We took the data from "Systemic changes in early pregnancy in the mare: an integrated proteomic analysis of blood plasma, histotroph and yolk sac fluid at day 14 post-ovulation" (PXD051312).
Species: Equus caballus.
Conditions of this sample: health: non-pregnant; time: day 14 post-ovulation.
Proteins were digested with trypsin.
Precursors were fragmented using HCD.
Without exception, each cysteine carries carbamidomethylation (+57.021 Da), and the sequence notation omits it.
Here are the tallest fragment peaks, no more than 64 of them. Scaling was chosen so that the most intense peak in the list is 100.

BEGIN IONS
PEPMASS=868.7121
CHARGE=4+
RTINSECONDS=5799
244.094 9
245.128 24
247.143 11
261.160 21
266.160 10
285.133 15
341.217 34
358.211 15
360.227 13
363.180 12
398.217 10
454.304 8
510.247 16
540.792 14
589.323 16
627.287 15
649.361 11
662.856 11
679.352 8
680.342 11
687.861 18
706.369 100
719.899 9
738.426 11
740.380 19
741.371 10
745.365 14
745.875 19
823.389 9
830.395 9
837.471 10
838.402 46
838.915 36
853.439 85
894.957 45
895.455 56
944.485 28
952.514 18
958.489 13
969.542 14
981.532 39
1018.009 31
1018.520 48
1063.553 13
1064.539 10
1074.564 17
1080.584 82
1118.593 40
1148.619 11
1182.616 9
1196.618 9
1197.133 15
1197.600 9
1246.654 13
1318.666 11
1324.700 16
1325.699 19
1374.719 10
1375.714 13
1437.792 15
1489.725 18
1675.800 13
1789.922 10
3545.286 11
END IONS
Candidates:
1. NLLIFHVDQPFLFVLWDQQHKFPVFMGR (secure)
PTMs: none; Calculated monoisotopic mass: 3470.8114 Da; Backbone bonds with an ion: 20 of 27; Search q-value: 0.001; Source protein: Serpin family G member 1 (SERPING1, F7CZW9); Position in protein: 535-562; Species: Equus caballus; Precursor neutral mass: 3470.819 Da; Residues the ladder does not order: N1-L3, F5-H6, V7-D8, P23-V24, M26-R28
Assigned peaks:
  363.180 y3
  510.247 y4
  706.369 y6
  853.439 y7
  981.532 y8
  1118.593 y9
  1246.654 y10
  1374.719 y11
  687.861 y11^2
  1489.725 y12
  745.365 y12^2
  1675.800 y13
  838.402 y13^2
  894.957 y14^2
  944.485 y15^2
  1018.009 y16^2
  1074.564 y17^2
  1196.618 y19^2
  341.217 b3
  454.304 b4
  738.426 b6
  952.514 b8
  1080.584 b9
  540.792 b9^2
  589.323 b10^2
  1324.700 b11
  662.856 b11^2
  1437.792 b12
  679.352 y11-NH3^2
  1063.553 b9-NH3
  244.094 internal DQ
  245.128 internal PF
  247.143 internal FV
  261.160 internal IF
  266.160 internal HK
  285.133 internal FH
  358.211 internal PFL
  360.227 internal LFV
  398.217 internal IFH
  895.455 y14^2 13C
  1325.699 b11 13C
  1375.714 y11 13C